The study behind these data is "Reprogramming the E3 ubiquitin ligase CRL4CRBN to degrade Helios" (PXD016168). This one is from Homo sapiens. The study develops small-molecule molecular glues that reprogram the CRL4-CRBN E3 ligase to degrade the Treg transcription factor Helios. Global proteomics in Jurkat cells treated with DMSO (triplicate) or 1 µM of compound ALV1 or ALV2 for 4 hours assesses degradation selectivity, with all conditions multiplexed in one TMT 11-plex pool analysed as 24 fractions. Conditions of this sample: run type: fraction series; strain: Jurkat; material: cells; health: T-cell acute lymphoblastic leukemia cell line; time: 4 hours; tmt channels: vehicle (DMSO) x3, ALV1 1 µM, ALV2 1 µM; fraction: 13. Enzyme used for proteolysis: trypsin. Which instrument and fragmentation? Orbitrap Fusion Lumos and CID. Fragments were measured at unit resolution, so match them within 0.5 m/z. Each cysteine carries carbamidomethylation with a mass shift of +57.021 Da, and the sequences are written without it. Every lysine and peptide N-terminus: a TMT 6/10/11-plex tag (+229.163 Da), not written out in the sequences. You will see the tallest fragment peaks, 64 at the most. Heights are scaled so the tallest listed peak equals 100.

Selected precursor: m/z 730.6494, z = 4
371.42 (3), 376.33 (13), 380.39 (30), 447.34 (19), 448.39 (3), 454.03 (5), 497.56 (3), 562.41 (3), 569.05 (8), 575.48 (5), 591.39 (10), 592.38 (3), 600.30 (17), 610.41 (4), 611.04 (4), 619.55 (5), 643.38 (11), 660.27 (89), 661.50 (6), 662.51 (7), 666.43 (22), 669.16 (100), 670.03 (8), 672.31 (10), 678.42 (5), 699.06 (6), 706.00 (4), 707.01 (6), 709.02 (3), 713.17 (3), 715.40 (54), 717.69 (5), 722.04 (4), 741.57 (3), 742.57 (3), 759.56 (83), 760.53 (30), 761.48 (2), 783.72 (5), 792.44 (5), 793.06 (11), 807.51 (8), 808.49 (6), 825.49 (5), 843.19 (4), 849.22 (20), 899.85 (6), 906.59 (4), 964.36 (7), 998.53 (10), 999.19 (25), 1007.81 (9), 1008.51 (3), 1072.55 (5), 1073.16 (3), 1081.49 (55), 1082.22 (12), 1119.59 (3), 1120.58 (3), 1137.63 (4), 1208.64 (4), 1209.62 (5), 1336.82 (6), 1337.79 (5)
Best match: QQHQSQAVTVPPPGLESFPSQAK [0.99]
Elemental formula: C124[13C]8H209N33[15N]2O39
Theoretical neutral mass: 2918.5656 Da
Matched intensity: 48%
Bonds covered: 9 of 22
From protein: Ubiquitin-associated protein 2 (UBAP2, Q5T6F2)
Protein's organism: Homo sapiens
Neutral mass: 2918.568 Da
Labelled peaks:
ion	m/z
y1	376.33
y5²⁺	380.39
y2	447.34
y2 13C	448.39
y3	575.48
y4	662.51
b10²⁺	669.16
b11²⁺	717.69
y5-H2O	741.57
y5	759.56
y5 13C	760.53
y13²⁺	792.44
b14²⁺	843.19
y6	906.59
b17-H2O²⁺	998.53
b17²⁺	1007.81
b18²⁺	1081.49
b10	1336.82
b10 13C	1337.79